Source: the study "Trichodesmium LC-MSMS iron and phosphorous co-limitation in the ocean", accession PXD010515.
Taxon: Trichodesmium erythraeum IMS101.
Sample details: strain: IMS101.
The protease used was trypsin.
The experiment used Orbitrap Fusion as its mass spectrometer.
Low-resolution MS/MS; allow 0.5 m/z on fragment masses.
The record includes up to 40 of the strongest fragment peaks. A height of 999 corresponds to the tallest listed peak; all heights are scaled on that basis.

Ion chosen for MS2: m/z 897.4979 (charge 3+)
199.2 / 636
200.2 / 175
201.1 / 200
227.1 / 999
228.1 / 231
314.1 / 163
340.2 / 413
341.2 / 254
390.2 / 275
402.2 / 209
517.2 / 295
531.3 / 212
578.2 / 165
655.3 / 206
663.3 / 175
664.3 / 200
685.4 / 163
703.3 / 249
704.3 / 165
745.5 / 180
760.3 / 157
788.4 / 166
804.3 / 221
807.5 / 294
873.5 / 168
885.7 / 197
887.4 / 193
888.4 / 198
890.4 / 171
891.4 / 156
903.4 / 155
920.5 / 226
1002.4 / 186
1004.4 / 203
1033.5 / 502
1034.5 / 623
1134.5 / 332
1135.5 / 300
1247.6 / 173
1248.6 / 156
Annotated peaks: {"y4": 402.2, "y5 +E": 531.3, "y7 +YL": 807.5, "y9 +PE": 1033.5, "y9^2": 517.2, "y10 +T": 1134.5, "y11 +L": 1247.6, "b2 +LL": 227.1, "b3 +I": 340.2, "b8": 888.4, "b9 +N": 1002.4, "a2": 199.2, "b13-NH3^2 or b13-H2O^2": 664.3, "y10 M+1": 1135.5, "y11 M+1": 1248.6}
Rank 1: LLIINSPHNPTGSVLTPEYLEAIAK [very likely]
Elemental formula: C123H200N30O37
Intensity explained: 49%
Protein: Aminotransferase (Tery_2717, Q111B9)
Organism: Trichodesmium erythraeum
Stretches of unproven order: I4-H8, P10-V14, P17-E18, Y19-L20, A22-K25